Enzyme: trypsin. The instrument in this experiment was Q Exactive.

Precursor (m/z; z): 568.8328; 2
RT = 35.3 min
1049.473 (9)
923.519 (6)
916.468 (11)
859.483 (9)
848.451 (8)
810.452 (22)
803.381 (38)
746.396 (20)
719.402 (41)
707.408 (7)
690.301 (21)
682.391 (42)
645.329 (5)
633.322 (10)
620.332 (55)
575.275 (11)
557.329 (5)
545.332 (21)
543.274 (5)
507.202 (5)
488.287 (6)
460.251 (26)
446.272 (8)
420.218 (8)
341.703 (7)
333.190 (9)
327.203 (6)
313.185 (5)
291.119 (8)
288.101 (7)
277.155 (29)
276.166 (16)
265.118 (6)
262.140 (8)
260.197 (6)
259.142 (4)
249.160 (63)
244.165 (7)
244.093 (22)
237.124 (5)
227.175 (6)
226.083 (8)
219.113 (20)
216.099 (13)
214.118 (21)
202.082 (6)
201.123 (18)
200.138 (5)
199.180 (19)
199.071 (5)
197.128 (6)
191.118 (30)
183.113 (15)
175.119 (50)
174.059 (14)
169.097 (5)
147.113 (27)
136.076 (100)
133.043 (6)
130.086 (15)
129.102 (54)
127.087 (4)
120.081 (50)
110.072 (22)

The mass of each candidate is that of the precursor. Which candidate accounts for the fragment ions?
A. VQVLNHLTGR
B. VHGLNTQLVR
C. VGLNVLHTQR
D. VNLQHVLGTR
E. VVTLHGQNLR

VNLQHVLGTR, listed as D. Looking at matched b and y ions, we get 5 for A, 1 for B, 1 for C, 10 for D and 1 for E.

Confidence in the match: 99%
Annotation: H immonium at 110.072; y_1 at 175.119; b_2 at 214.118; y_2-NH3 at 259.142; y_2 at 276.166; b_3 at 327.203; y_3 at 333.190; y_6++ at 341.703; y_4 at 446.272; y_5 at 545.332; y_6 at 682.391; y_7 at 810.452
Likely also present: AFIIDDGVER (2+, m/z 567.79): b_2 at 219.113; y_4 at 460.251; y_5 at 575.275; y_6 at 690.301; y_8 at 916.468